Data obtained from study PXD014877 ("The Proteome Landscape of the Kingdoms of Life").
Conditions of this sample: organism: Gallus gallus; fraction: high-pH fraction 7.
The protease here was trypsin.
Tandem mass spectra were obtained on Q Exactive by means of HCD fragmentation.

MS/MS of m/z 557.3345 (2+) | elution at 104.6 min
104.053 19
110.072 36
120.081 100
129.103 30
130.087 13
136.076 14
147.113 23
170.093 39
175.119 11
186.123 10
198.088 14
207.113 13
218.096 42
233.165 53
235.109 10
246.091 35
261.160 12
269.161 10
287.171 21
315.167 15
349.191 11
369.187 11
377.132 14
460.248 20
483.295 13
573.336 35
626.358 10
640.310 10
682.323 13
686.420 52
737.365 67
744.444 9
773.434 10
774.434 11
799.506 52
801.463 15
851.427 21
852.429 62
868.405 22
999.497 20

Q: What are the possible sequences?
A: GTGVIILSPTR
Estimated probability: 85%
Also possible: GTGVLILSPTR 10%

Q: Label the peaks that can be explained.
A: y1 (175.119) | b3-H2O (198.088) | y5(2+) (287.171) | b4 (315.167) | y4 (460.248) | y5 (573.336) | y6 (686.420) | y7 (799.506)

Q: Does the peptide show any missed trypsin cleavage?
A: No missed cleavages.

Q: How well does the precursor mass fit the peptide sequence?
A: Taking 557.3350 as the calculated m/z, the error equals -0.8 ppm.

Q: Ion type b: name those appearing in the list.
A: b4.